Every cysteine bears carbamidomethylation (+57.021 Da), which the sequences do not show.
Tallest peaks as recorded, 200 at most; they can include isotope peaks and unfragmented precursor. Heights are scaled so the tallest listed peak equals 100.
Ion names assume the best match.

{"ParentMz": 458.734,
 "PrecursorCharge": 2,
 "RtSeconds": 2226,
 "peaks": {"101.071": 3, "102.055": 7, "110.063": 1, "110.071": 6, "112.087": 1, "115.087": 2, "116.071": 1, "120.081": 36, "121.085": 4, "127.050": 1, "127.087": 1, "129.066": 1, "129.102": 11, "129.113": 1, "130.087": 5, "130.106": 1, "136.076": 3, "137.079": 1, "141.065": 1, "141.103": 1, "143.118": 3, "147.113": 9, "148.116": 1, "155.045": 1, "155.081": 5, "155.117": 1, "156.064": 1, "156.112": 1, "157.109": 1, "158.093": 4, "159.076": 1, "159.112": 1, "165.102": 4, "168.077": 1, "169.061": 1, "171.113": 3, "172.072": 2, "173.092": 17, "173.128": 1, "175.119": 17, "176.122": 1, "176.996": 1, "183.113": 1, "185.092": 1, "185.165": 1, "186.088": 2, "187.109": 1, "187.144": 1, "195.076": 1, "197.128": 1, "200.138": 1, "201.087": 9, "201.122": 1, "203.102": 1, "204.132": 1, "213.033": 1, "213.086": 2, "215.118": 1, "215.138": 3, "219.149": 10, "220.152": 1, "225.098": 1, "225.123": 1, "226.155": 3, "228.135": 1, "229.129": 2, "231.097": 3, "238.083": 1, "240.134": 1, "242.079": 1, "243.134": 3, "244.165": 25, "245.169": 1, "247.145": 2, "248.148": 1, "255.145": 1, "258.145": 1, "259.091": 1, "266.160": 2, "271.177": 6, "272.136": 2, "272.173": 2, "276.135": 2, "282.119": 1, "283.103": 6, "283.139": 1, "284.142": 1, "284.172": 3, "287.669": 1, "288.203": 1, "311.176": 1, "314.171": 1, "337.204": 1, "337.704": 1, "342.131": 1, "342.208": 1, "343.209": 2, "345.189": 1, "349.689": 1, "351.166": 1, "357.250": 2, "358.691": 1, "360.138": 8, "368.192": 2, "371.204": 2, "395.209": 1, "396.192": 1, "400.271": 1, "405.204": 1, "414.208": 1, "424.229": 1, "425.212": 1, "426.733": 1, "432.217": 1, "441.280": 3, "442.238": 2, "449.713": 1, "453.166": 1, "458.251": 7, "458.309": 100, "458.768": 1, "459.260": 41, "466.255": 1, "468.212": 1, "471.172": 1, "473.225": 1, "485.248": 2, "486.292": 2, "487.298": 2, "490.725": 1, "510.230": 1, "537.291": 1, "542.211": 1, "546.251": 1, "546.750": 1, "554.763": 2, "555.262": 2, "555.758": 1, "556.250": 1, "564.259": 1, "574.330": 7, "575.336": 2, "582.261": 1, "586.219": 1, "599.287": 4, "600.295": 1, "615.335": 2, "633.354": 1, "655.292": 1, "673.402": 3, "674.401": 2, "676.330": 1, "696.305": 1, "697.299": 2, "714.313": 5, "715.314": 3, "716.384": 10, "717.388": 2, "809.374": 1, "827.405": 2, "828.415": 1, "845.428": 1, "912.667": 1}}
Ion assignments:
* 102.06 = Imm-E
* 129.10 = y1-H2O
* 130.09 = y1-NH3
* 130.11 = y1-H2O isotope
* 147.11 = y1
* 148.12 = y1 isotope
* 173.09 = a2
* 201.09 = b2
* 226.16 = y2-H2O
* 244.17 = y2
* 245.17 = y2 isotope
* 342.13 = ETE-H2O internal
* 349.69 = y6-H2O²⁺
* 357.25 = y3
* 358.69 = y6²⁺
* 360.14 = ETE internal
* 414.21 = y7-H2O²⁺
* 473.23 = TEEI internal
* 486.29 = y4
* 542.21 = b5-H2O
* 615.34 = y5
* 655.29 = b6-H2O
* 716.38 = y6
* 717.39 = y6 isotope
* 827.41 = y7-H2O
* 828.42 = y7-H2O isotope
* 845.43 = y7
Sequence: AETEEIPK
How sure: 0.99
Mods: none | Calculated monoisotopic mass: 915.4549 Da | Explained intensity: 23% | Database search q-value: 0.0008 | Protein's organism: Mus musculus | Stretches of unproven order: none
Further peaks fit a co-eluting peptide: VFQGNLDNNSHK, 3+, precursor 458.22. Ions: b2 247.15, y2 284.17, y3 371.20, y4 485.25, y5 599.29, y6 714.31

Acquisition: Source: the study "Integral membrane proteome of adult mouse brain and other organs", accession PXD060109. This one is from Mus musculus. Sample details: genotype: wild type; material: spleen; extract: integral membrane fraction (carbonate-extracted); time: adult. enzyme=trypsin.